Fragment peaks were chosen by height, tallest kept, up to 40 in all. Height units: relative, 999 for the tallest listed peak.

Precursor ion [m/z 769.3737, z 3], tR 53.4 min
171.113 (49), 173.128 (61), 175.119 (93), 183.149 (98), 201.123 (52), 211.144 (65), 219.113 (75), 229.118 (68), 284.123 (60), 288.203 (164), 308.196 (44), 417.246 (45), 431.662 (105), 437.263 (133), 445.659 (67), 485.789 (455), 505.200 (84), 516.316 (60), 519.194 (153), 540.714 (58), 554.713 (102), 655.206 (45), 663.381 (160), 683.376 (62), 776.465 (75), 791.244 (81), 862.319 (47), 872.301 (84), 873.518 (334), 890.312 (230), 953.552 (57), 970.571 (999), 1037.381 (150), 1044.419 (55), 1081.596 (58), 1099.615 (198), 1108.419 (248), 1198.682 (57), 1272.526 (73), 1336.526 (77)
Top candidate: M[Oxidation]C[Carbamidomethyl]SHN[Deamidated]GSVFAVEPPLFVELR (confidence 90%)
Formula: C102H156N26O31S2; Monoisotopic mass: 2305.0871 Da; Precursor mass error: +5.3 ppm; Share of listed intensity explained: 92%; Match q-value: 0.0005; Protein: Elongation factor P (efp, C7GF78); Measured neutral mass: 2305.099 Da
Labelled peaks:
171.113 49 internal-AV
173.128 61 ?
175.119 93 y1
183.149 98 internal-PL-CO
201.123 52 internal-VE-CO
211.144 65 internal-PL
219.113 75 internal-FA
229.118 68 internal-VE
284.123 60 ?
288.203 164 y2
308.196 44 internal-PPL
417.246 45 y3
431.662 105 ?
437.263 133 y7^2
445.659 67 b8^2
485.789 455 y8^2
505.200 84 ?
516.316 60 y4
519.194 153 b9^2
540.714 58 ?
554.713 102 b10^2
655.206 45 ?
663.381 160 y5
683.376 62 internal-PPLFVE
776.465 75 y6
791.244 81 b7
862.319 47 a8
872.301 84 b8-H2O
873.518 334 y7
890.312 230 b8
953.552 57 y8-NH3
970.571 999 y8
1037.381 150 b9
1044.419 55 b10-CH4SO
1081.596 58 y9-H2O
1099.615 198 y9
1108.419 248 b10
1198.682 57 y10
1272.526 73 b12-CH4SO
1336.526 77 b12

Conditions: Origin (species): Roseburia intestinalis L1-82. The study asks how the gut Firmicute Roseburia intestinalis degrades dietary β-mannans. Cultures grown on YCFA with glucose or acetylated galactoglucomannan (AcGGM) as sole carbon source were compared by label-free proteomics of gel-fractionated proteins. Recorded for this sample: strain: L1-82; genome: PRJNA30005; medium: YCFA with 0.5% acetylated galactoglucomannan; time: mid-exponential phase. enzyme=trypsin. The mass spectrometer used was Q Exactive, with HCD as the fragmentation method.